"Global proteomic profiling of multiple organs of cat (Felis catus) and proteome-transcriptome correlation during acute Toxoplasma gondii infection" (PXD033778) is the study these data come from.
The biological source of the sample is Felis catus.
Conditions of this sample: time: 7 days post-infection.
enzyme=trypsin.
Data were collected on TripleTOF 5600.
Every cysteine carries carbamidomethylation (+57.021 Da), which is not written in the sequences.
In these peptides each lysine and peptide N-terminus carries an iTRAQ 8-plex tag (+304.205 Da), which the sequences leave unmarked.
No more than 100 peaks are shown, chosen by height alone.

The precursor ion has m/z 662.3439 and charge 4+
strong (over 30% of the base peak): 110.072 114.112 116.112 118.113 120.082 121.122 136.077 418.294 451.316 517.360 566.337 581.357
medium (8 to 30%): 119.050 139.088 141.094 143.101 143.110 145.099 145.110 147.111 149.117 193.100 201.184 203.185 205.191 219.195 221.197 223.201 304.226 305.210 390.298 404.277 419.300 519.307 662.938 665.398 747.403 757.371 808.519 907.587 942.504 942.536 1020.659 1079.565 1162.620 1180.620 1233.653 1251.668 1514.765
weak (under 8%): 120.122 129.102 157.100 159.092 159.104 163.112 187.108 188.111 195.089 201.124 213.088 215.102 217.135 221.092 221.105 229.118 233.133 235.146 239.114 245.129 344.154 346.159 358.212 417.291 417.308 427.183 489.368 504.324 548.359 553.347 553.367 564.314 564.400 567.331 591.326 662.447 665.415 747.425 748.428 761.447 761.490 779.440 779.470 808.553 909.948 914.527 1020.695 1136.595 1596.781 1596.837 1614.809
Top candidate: IYPTYHTAFDTFGYVDK
Est. probability: 99%
Other contenders: none
Modifications: only the fixed ones
Elemental formula: C112[13C]14H180N26[15N]2O34
Calculated mass: 2645.3627 Da
Precursor mass error: -6.1 ppm
Backbone bonds with an ion: 13 of 16
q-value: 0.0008
Organism: Felis catus
Residues whose order the peaks leave open: P3-T4, F9-D10, F12-G13
Peak labels:
mz,ion
451.316,y1
566.337,y2
665.415,y3
418.294,b1
581.357,b2
779.470,b4
942.536,b5
1079.565,b6
1180.620,b7
1251.668,b8
757.371,b10++
1614.809,b11
909.948,b13++
761.447,b4-H2O
1162.620,b7-H2O
1233.653,b8-H2O
1596.781,b11-H2O
390.298,a1
553.367,a2
914.527,a5
187.108,int. VD-CO
215.102,int. VD
221.092,int. GY
239.114,int. HT
110.072,imm. H
136.077,imm. Y
305.210,whole tag
114.112,reporter
116.112,reporter
118.113,reporter
120.122,reporter
121.122,reporter
419.300,b1 13C